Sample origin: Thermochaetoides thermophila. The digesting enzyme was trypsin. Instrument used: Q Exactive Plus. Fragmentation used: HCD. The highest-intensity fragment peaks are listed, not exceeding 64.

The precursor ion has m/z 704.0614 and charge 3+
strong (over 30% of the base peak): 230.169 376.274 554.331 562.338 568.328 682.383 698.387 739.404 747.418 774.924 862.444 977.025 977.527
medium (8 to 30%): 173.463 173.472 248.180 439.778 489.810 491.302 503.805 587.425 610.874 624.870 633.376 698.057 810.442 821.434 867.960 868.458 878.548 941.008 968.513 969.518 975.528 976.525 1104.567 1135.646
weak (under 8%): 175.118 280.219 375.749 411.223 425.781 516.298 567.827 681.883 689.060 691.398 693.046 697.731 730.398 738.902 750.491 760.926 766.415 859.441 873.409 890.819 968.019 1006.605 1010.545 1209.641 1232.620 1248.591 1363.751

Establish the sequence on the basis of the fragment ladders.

Precursor m/z 704.0614 at 3+ works out to 2109.162 Da neutral mass.

The y ions, taken from the C-terminus, build up from water plus a proton (19.018):
y1 376.274: +357.256 = K(+229.16)
y2 491.302: +115.028 = D
y3 562.338: +71.036 = A
y4 633.376: +71.038 = A
y5 747.418: +114.042 = N
y6 862.444: +115.026 = D
y7 975.528: +113.084 = L/I
y8 1104.567: +129.039 = E
y9 1232.620: +128.053 = Q
The last y ion falls 877.55 short of MH+, which corresponds to a gap, left open

Take a proton (1.007) as the start and read the b series from the N-terminus:
b1 587.425: +586.418 = K(+229.16) with the terminal +229.16
b2 750.491: +163.066 = Y
b3 878.548: +128.057 = Q
b4 1006.605: +128.057 = Q
b5 1135.646: +129.041 = E
b7 1363.751: +228.105 = a gap, perhaps D + L/I, or E + V, or M + P, or N + N

For the matched peptide, (tmt)-K(tmt)YQQEIDNAADK(tmt), the calculated mass is 2109.167 Da. Note that the steps do not separate L from I.

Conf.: 99%
Explained peaks: 568.328: b5²⁺ | 698.387: p-NH3³⁺ | 682.383: b7²⁺ | 862.444: y6 | 376.274: y1 | 747.418: y5 | 230.169: intact tag | 739.404: b8²⁺ | 562.338: y3 | 774.924: b9²⁺ | 698.057: p-H2O³⁺ | 633.376: y4 | 868.458: b11²⁺+i | 624.870: b6²⁺ | 867.960: b11²⁺ | 491.302: y2 | 439.778: b3²⁺ | 976.525: y7+i | 975.528: y7 | 503.805: b4²⁺ | 1104.567: y8 | 587.425: b1 | 1135.646: b5 | 810.442: b10²⁺ | 878.548: b3 | 730.398: y5-NH3 | 859.441: b11-NH3²⁺ | 1232.620: y9 | 1363.751: b7 | 750.491: b2 | 375.749: b2²⁺ | 1006.605: b4 | 766.415: b9-NH3²⁺